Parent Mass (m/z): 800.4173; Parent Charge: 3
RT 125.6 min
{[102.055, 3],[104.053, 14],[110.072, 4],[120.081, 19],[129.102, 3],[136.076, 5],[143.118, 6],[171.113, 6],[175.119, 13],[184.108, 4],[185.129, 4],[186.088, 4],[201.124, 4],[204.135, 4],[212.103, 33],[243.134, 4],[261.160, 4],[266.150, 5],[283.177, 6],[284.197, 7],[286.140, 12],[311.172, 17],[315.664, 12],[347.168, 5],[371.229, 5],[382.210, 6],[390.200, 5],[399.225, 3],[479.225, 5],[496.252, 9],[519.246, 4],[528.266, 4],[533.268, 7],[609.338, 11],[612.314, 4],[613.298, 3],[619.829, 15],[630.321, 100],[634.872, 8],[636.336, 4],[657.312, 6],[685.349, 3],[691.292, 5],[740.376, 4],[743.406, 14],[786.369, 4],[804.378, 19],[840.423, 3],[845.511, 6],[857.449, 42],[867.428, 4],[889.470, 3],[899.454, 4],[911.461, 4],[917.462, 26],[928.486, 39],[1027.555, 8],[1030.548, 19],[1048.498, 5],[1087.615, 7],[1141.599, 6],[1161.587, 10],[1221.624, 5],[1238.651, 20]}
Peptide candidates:
* LGDIEEFILMPNVANLPN(deam)VGDK [80%]
Observed mass: 2398.230 Da
Explained peaks:
- y5, 533.268
- y6, 630.321
- y6 2+, 315.664
- y7, 743.406
- y8, 857.449
- y9, 928.486
- y10, 1027.555
- y11, 1141.599
- y12, 1238.651
- y12 2+, 619.829
- y13 2+, 685.349
- b2, 171.113
- b3, 286.140
- b4, 399.225
- b5, 528.266
- b6, 657.312
- b7, 804.378
- b8, 917.462
- b9, 1030.548
- b10, 1161.587
- y1-H2O, 129.102
- y6-H2O, 612.314
- y6-NH3, 613.298
- y8-NH3, 840.423
- y9-NH3, 911.461
- y12-NH3, 1221.624
- b7-H2O, 786.369
- b8-H2O, 899.454
- a2, 143.118
- a4, 371.229
- a8, 889.470
- int PN-CO, 184.108
- int AN, 186.088
- int PN, 212.103
- int IE, 243.134
- int FI, 261.160
- int PNV, 311.172
- int PNVA, 382.210
- int PNVANL, 609.338
- E immonium, 102.055
- M immonium, 104.053
- F immonium, 120.081

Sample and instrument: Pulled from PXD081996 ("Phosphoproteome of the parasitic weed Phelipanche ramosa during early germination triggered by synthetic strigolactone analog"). Phenol protein extraction with phosphatase inhibitors, SP3 trypsin digestion, TiO2 phosphopeptide enrichment; nanoLC (PepMap Neo C18, 120 min gradient) on Orbitrap Exploris 240, data-dependent HCD, label-free. Experimental condition: organism: Phelipanche ramosa; material: seeds. Cleavage enzyme: trypsin. Fragmentation: HCD; instrument: Orbitrap Exploris 240.